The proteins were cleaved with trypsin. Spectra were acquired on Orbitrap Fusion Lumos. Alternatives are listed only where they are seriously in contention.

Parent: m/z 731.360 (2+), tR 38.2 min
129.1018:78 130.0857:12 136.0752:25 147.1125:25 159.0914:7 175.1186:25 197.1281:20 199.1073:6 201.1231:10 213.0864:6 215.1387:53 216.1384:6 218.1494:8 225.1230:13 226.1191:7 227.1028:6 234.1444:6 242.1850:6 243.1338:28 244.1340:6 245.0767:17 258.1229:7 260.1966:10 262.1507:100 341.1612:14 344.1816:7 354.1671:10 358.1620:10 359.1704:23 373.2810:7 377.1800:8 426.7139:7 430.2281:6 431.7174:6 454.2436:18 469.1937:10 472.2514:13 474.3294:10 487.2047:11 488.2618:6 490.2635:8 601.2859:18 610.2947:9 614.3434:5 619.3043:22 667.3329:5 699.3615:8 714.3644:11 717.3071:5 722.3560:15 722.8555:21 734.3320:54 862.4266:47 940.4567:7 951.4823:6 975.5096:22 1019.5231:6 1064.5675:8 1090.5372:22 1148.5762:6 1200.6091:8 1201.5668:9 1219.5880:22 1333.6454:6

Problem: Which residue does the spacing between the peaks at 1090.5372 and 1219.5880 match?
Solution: For a gap of 129.0508, the match is glutamate (E), with residue mass 129.0426.

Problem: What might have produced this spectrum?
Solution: ELEDLKDEIDSR (very strong)

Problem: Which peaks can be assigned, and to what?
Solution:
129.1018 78 n/a
130.0857 12 n/a
136.0752 25 n/a
147.1125 25 n/a
159.0914 7 n/a
175.1186 25 y1+
197.1281 20 n/a
199.1073 6 n/a
201.1231 10 n/a
213.0864 6 n/a
215.1387 53 a2+
216.1384 6 n/a
218.1494 8 n/a
225.1230 13 b2-H2O+
226.1191 7 n/a
227.1028 6 n/a
234.1444 6 n/a
242.1850 6 internal-LK
243.1338 28 b2+
244.1340 6 n/a
245.0767 17 internal-ED
258.1229 7 n/a
260.1966 10 n/a
262.1507 100 y2+
341.1612 14 n/a
344.1816 7 a3+
354.1671 10 b3-H2O+
358.1620 10 internal-LED
359.1704 23 y3-H2O+
373.2810 7 n/a
377.1800 8 y3+
426.7139 7 n/a
430.2281 6 n/a
431.7174 6 y7++
454.2436 18 n/a
469.1937 10 b4-H2O+
472.2514 13 y4-H2O+
474.3294 10 n/a
487.2047 11 b4+
488.2618 6 y8++
490.2635 8 y4+
601.2859 18 n/a
610.2947 9 y10++
614.3434 5 n/a
619.3043 22 y5+
667.3329 5 n/a
699.3615 8 n/a
714.3644 11 n/a
717.3071 5 y6-NH3+
722.3560 15 precursor-H2O++
722.8555 21 precursor-H2O++ iso1
734.3320 54 y6+
862.4266 47 y7+
940.4567 7 n/a
951.4823 6 n/a
975.5096 22 y8+
1019.5231 6 n/a
1064.5675 8 n/a
1090.5372 22 y9+
1148.5762 6 n/a
1200.6091 8 n/a
1201.5668 9 y10-H2O+
1219.5880 22 y10+
1333.6454 6 n/a